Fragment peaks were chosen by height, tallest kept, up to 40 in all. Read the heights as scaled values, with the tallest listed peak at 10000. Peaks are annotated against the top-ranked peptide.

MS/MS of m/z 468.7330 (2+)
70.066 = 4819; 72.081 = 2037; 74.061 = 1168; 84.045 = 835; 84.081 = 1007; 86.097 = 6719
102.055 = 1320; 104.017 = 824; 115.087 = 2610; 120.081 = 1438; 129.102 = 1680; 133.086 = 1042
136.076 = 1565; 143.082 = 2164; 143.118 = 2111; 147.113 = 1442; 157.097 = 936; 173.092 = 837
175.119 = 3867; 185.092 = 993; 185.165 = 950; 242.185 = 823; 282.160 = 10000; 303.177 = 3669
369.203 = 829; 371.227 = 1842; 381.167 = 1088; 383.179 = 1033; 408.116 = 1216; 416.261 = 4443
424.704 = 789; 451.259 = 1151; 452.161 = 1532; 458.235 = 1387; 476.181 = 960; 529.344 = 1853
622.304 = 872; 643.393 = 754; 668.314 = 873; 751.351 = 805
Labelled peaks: y1 +R 175.119, y2 +Q 303.177, y3 +L 416.261, y4 +L 529.344, y5 +N 643.393, b2 +AA 143.082, b4 +C[+47.9847]N 408.116, y7-NH3²⁺ 424.704, a2 115.087, Imm-Q-NH3 84.045, Imm-L/I 86.097
Putative IDs: {"AAC[+47.9847]NLLQR": "90%"}
PTMs: trioxidation on C3
Elemental formula: C36H65N13O14S
Explained intensity: 38%
Organism: Homo sapiens
Stretches of unproven order: none

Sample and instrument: Source organism: Homo sapiens. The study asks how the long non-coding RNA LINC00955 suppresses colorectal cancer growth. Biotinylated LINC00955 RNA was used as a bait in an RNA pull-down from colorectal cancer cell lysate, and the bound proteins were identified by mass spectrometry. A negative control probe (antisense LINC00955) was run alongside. Protein digestion was performed with trypsin. Measured on Q Exactive HF (HCD).